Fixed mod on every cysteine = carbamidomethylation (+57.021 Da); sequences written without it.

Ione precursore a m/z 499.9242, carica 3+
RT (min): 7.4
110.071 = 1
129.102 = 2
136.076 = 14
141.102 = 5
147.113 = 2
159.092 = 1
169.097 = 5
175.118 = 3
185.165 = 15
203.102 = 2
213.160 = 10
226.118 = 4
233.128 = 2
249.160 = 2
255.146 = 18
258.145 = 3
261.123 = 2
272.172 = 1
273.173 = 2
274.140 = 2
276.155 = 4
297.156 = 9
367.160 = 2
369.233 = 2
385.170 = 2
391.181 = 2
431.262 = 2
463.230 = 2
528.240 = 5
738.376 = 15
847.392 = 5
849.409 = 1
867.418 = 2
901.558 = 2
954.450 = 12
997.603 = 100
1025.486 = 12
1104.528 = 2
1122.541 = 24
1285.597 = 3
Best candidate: VLYPASEPLHDEK (confidence 99%)
Modifications: none
Chemical formula: C68H104N16O22
Theoretical neutral mass: 1496.7511 Da
Backbone bonds with an ion: 10 of 12
Measured neutral mass: 1496.751 Da
Peaks accounted for:
1122.541,y10+
185.165,a2+
738.376,y6+
136.076,imm(Y)
954.450,y8+
1025.486,y9+
213.160,b2+
141.102,PA-CO internal
169.097,PA internal
528.240,y4+
276.155,y2+
1285.597,y11+
258.145,y2-H2O+
385.170,PASE internal
1104.528,y10-H2O+
463.230,PLHD internal
129.102,y1-H2O+
867.418,y7+
147.113,y1+
233.128,YP-CO internal
391.181,y3+
261.123,YP internal
849.409,y7-H2O+
110.071,imm(H)

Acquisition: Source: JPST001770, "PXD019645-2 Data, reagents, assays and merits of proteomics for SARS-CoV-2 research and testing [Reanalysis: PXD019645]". Proteins were cut into peptides with trypsin. The measurements were made on Orbitrap Fusion Lumos.